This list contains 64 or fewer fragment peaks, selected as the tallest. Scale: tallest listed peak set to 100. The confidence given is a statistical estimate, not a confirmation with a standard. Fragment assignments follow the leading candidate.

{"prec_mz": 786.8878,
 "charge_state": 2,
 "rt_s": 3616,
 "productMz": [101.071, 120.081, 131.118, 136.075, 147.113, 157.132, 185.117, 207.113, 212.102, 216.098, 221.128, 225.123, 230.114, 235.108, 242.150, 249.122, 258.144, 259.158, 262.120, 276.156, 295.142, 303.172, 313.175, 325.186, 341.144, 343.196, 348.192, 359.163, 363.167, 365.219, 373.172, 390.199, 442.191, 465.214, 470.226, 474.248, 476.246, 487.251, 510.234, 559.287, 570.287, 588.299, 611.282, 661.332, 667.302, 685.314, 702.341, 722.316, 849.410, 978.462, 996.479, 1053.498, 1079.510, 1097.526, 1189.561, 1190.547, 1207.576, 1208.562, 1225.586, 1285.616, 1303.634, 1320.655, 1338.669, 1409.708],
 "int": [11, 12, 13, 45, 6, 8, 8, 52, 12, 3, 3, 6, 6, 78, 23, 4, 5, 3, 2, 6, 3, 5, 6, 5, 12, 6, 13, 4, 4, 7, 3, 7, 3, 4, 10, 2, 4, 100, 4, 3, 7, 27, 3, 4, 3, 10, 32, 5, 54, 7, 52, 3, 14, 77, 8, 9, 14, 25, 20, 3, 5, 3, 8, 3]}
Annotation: y4 = 487.251; b2 = 235.108; y9 = 1097.526; y7 = 849.410; y8 = 996.479; a2 = 207.113; imm(Y) = 136.075; y6 = 702.341; y5 = 588.299; y10-NH3 = 1208.562; LQ internal = 242.150; y10 = 1225.586; y10-H2O = 1207.576; y9-H2O = 1079.510; b3 = 348.192; imm(F) = 120.081; PN internal = 212.102; PNE internal = 341.144; imm(Q) = 101.071; y6-NH3 = 685.314; y4-NH3 = 470.226; y11 = 1338.669; y5-H2O = 570.287; y3 = 390.199; y8-H2O = 978.462; y2 = 276.156; QT internal = 230.114; LQT internal = 343.196; y1 = 147.113; LQT-H2O internal = 325.186; y2-H2O = 258.144; FNT internal = 363.167; b4 = 476.246; TF internal = 249.122; TFFN internal = 510.234; y3-NH3 = 373.172; b5-H2O = 559.287; TF-CO internal = 221.128; y11-H2O = 1320.655; NT internal = 216.098; FF internal = 295.142; y12 = 1409.708; TPNE internal = 442.191; FN internal = 262.120
ID: YALQTFFNTPNEK
Assignment confidence: confident
Modified residues: none | Formula: C73H105N17O22 | Calculated monoisotopic mass: 1571.7620 Da | Matched intensity: 88% | Backbone bonds with an ion: 12 of 12 | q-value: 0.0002 | Precursor neutral mass: 1571.761 Da

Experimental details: Digestion of the proteins employed trypsin.